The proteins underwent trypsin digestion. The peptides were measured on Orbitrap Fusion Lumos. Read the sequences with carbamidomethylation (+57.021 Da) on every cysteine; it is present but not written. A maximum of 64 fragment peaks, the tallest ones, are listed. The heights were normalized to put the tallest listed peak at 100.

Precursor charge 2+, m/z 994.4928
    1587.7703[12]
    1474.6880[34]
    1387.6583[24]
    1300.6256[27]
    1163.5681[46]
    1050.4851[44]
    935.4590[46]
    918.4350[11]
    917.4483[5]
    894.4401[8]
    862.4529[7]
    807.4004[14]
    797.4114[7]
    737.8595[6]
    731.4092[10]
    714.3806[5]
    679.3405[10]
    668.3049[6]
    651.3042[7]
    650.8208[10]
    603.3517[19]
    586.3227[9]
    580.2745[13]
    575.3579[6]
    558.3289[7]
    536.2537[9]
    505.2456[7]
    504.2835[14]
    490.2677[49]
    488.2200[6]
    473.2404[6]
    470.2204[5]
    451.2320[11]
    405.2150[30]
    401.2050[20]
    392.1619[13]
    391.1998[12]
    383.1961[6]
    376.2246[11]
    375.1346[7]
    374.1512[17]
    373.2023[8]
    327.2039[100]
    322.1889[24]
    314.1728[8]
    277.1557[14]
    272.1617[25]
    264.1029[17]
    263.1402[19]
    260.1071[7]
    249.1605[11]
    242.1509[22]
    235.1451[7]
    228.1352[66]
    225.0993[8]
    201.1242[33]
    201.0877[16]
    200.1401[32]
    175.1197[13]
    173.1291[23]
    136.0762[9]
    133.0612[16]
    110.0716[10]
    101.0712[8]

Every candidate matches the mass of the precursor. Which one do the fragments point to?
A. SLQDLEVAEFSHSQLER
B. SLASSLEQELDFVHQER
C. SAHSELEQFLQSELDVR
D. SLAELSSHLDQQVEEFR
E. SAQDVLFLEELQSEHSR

D, namely SLAELSSHLDQQVEEFR. Match counts for b and y ions: 3 for A, 6 for B, 1 for C, 19 for D and 1 for E.

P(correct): 0.99
Peak labels: imm Q (101.0712), imm H (110.0716), a2+ (173.1291), y1+ (175.1197), int QV-CO (200.1401), int AE (201.0877), b2+ (201.1242), int SH (225.0993), int QV (228.1352), b3+ (272.1617), int LAE (314.1728), y2+ (322.1889), b4-H2O+ (383.1961), b4+ (401.2050), y3+ (451.2320), y4+ (580.2745), y10++ (650.8208), y5+ (679.3405), y12++ (737.8595), y6+ (807.4004), y15++ (894.4401), y7-H2O+ (917.4483), y7-NH3+ (918.4350), y7+ (935.4590), y8+ (1050.4851), y9+ (1163.5681), y10+ (1300.6256), y11+ (1387.6583), y12+ (1474.6880), y13+ (1587.7703)